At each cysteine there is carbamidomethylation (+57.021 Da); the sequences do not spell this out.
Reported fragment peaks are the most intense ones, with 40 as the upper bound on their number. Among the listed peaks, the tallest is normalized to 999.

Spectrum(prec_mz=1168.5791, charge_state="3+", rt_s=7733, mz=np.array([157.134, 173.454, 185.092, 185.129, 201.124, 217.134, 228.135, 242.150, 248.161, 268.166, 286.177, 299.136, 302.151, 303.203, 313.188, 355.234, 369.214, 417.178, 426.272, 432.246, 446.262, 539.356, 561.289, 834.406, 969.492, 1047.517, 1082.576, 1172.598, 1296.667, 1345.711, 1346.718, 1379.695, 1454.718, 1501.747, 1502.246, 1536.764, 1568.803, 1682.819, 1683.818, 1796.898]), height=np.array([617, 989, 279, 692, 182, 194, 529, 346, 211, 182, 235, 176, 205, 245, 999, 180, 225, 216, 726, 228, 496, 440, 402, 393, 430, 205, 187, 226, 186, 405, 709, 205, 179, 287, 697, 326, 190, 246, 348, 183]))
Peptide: AITTN(deam)PFGVNLMLLRPDVEDQMNVCIEEGVK
Estimated confidence: outside chance
Lower-ranked matches: AITTNPFGVN(deam)LMLLRPDVEDQMNVCIEEGVK (outside chance)
Positional isomers that this scan does not fully resolve.
Measured neutral mass: 3502.715 Da
Marked peaks (first sequence): 157.134 [a2]; 185.129 [b2]; 268.166 [b3-H2O]; 286.177 [b3]; 302.151 [int(PFG)]; 303.203 [y3]; 369.214 [b4-H2O]; 417.178 [int(N(deam)PFG)]; 432.246 [y4]; 561.289 [y5]; 834.406 [y7]; 1047.517 [y9]; 1379.695 [y24^2]; 1501.747 [y26^2]; 1502.246 [y26^2 isotope]

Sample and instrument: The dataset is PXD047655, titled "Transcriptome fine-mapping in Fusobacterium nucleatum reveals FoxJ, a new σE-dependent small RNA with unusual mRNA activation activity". The specimen is from Fusobacterium nucleatum subsp. nucleatum ATCC 23726. The proteins were cleaved with trypsin. Peptides were fragmented with HCD and the spectra were recorded on Orbitrap Fusion.